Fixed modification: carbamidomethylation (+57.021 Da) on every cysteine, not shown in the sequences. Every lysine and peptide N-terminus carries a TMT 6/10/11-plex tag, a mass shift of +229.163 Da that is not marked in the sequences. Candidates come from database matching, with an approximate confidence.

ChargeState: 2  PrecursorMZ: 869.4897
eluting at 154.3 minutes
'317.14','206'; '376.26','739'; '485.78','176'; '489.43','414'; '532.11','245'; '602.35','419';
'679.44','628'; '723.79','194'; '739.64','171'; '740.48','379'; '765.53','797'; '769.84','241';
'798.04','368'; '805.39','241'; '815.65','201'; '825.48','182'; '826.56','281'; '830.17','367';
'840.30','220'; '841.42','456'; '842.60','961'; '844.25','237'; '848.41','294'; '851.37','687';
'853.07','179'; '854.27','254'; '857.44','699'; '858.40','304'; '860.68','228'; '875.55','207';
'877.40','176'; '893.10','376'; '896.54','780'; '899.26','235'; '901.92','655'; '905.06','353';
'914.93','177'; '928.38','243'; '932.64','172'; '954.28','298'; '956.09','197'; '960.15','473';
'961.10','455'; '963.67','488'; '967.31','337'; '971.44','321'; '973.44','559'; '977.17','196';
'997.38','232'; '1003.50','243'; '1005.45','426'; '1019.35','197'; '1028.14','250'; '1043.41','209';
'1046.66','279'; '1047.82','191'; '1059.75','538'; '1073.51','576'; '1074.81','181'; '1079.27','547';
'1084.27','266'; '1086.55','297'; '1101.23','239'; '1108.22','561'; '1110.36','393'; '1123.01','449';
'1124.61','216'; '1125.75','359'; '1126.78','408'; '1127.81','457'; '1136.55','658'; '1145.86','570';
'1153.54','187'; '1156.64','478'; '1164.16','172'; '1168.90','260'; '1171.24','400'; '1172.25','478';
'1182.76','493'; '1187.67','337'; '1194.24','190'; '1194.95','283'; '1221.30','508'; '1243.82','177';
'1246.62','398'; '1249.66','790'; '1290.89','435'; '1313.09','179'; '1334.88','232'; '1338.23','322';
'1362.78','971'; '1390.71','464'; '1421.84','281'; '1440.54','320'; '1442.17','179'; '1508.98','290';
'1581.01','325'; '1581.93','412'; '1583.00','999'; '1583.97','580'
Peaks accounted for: 489.43: y(2) +LK, 602.35: y(3) +L, 765.53: y(4) +Y, 896.54: y(5) +M, 1059.75: y(6) +Y, 1187.67: y(7) +Q, 1334.88: y(8) +F, 1421.84: y(9) +S, 317.14: b(1) +S, 679.44: b(4) +SFQ, 842.60: b(5) +Y, 973.44: b(6) +M, 1136.55: b(7) +Y, 1249.66: b(8) +L, 1362.78: b(9) +L, 825.48: b(5)-17, 376.26: y(1) or a(2), 860.68: prec-18^2+
Top hit: SSFQYMYLLK
Reliability: highly likely, 90%
Formula: C77[13C]8H130N14[15N]2O20S
Share of listed intensity explained: 26%
Bonds covered: 9 of 9
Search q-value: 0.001
Order not fixed by the main ion series: none

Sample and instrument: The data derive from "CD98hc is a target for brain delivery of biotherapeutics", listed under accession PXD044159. Sample from Homo sapiens. Enzymatic digestion was performed using trypsin. The mass spectrometer used was Orbitrap Fusion, with CID as the fragmentation method. Fragment masses are of low resolution, good to about 0.5 m/z.